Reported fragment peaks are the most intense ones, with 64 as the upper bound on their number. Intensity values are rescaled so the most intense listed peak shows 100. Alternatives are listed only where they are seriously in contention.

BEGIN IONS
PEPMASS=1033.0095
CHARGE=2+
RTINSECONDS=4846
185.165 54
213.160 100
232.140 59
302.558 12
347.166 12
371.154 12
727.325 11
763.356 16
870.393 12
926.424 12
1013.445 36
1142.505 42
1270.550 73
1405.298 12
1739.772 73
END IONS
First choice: LVLPDGTVQESYTSEVDGR
Confidence: 99%
Modifications: none | Monoisotopic mass: 2064.0011 Da | Precursor mass error: +1.6 ppm | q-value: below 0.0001 | Stretches of unproven order: L1-V2, P4-V8, T13-V16, G18-R19
Labelled peaks: a2 (185.165); b2 (213.160); y2 (232.140); y3 (347.166); internal-PDGT (371.154); y13-NH3++ (727.325); y7 (763.356); y16++ (870.393); y8 (926.424); y9 (1013.445); y10 (1142.505); y11 (1270.550); y16 (1739.772)

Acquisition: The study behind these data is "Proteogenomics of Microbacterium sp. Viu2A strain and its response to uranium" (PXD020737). The sample was taken from Microbacterium sp. Experimental condition: strain: Viu2A. The proteins were cleaved with trypsin. Tandem mass spectra were obtained on Q Exactive HF.